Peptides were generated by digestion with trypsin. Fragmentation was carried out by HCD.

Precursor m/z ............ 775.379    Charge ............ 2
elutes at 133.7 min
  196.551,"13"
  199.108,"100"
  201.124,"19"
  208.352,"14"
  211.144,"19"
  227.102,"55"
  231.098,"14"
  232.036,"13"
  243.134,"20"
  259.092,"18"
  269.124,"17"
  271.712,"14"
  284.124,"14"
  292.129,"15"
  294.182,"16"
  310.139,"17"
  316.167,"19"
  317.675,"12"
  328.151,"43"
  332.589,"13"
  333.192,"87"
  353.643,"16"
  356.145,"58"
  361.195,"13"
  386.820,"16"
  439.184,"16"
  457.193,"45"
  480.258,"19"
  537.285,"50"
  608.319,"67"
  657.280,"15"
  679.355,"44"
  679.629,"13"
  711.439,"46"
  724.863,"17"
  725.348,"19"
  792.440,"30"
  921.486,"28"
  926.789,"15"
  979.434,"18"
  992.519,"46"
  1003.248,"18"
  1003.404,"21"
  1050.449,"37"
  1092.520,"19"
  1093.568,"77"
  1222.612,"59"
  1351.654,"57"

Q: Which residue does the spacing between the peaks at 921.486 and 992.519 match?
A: The spacing of 71.033 matches alanine (A), whose residue mass is 71.037.

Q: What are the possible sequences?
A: TPEETAELAAGFWK
Probability: 99%

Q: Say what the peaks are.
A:
b2	199.108
y2	333.192
y10	1093.568
y5	608.319
y11	1222.612
int PEE	356.145
y12	1351.654
int PE	227.102
y4	537.285
y9	992.519
b4	457.193
y6	679.355
b3	328.151
y7	792.440
y8	921.486
int EL	243.134
y2-NH3	316.167
y3	480.258
int EE	259.092
b3-H2O	310.139
y13++	724.863
b4-H2O	439.184
int ET	231.098

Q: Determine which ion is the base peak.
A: The peak at m/z 199.108 is the ion b2, which here means the first 2 residues (TP), charge 1+.

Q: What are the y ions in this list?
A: y2, y3, y4, y5, y6, y7, y8, y9, y10, y11, y12 and y13.

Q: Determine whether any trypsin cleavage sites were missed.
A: Zero.